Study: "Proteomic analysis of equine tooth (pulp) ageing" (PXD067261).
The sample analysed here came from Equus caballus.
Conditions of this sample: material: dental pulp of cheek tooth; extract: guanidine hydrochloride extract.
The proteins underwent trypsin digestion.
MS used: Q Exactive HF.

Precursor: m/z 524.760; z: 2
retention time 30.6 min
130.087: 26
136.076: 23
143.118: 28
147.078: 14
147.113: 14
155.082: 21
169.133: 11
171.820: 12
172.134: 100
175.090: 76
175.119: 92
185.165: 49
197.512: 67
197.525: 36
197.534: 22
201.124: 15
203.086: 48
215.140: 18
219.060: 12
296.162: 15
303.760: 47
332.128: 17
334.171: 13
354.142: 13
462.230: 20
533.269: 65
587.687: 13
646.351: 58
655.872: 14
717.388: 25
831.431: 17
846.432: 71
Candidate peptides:
1) AMEALASAER: 99%
Modified residues: none; Molecular formula: C42H73N13O16S; Calculated monoisotopic mass: 1047.5019 Da; Matched intensity: 44%; Bonds covered: 6 of 9; Source protein: Ribosome-binding protein 1 (RRBP1, F7D6P8); Location: 1048-1057; Protein's organism: Equus caballus; Measured neutral mass: 1047.505 Da; Order not fixed by the main ion series: A1-M2, S7-E9
Peak annotations: 175.090 is a_2; 175.119 is y_1; 203.086 is b_2; 332.128 is b_3; 462.230 is y_4; 533.269 is y_5; 646.351 is y_6; 717.388 is y_7; 846.432 is y_8